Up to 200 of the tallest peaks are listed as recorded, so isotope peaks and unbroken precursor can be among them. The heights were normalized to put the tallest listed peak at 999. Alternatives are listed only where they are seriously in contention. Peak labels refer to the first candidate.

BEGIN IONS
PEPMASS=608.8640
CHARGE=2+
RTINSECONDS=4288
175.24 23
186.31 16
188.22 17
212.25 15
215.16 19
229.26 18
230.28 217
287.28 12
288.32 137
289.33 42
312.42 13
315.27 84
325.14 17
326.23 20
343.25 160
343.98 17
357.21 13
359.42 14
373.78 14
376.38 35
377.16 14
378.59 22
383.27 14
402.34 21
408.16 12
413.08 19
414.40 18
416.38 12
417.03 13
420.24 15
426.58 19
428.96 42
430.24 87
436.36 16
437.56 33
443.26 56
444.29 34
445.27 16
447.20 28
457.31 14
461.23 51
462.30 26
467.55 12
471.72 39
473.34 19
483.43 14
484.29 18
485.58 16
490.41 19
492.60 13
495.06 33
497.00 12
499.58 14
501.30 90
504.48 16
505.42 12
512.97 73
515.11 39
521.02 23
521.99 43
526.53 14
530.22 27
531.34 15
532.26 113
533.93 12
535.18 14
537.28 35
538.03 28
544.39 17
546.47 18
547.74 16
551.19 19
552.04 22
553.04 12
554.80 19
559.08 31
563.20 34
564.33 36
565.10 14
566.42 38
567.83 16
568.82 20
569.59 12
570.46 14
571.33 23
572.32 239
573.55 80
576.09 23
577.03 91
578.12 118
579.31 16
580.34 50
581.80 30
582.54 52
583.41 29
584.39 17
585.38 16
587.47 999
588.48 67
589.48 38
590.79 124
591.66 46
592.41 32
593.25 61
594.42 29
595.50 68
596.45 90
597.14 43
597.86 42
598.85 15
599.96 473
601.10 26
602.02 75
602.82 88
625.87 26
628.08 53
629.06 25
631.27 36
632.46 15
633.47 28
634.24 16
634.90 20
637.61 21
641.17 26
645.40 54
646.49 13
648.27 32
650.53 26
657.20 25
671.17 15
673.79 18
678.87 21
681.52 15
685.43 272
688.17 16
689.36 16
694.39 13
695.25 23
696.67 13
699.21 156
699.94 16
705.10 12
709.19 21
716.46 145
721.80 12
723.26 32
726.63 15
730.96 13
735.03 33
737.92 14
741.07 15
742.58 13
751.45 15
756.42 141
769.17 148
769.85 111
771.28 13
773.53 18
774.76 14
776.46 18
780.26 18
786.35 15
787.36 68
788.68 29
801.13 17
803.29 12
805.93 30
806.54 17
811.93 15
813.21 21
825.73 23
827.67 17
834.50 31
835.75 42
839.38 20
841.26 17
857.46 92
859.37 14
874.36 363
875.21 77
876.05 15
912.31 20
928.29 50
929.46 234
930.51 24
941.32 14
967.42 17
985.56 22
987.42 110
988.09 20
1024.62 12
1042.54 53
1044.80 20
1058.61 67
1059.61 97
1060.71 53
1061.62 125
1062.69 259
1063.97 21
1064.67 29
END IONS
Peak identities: 175.24 -> y1, 461.23 -> y4, 532.26 -> y5, 645.40 -> y6, 716.46 -> y7, 787.36 -> y8, 874.36 -> y9, 343.25 -> b1, 430.24 -> b2, 501.30 -> b3, 572.32 -> b4, 685.43 -> b5, 756.42 -> b6, 857.46 -> b7, 985.56 -> b8, 1042.54 -> b9, 315.27 -> a1, 402.34 -> a2, 599.96 -> p-18^2, 646.49 -> y6 iso1, 875.21 -> y9 iso1
Likeliest peptide: [TMT6plex]-LSAAIATQGR
Chance of being right: 0.99
Next best: nothing close
Calculated mass: 1215.7138 Da | Bond coverage: 9 of 9 | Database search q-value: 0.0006 | Precursor neutral mass: 1215.713 Da

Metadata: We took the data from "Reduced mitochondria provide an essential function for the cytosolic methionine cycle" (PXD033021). The sample originates from Paratrimastix pyriformis. Recorded for this sample: material: cells; tmt channels: differential centrifugation subcellular fractions (LOPIT). Enzyme used for proteolysis: trypsin. How were the spectra acquired? On Orbitrap Fusion, using CID. Fragment masses are of low resolution, good to about 0.5 m/z.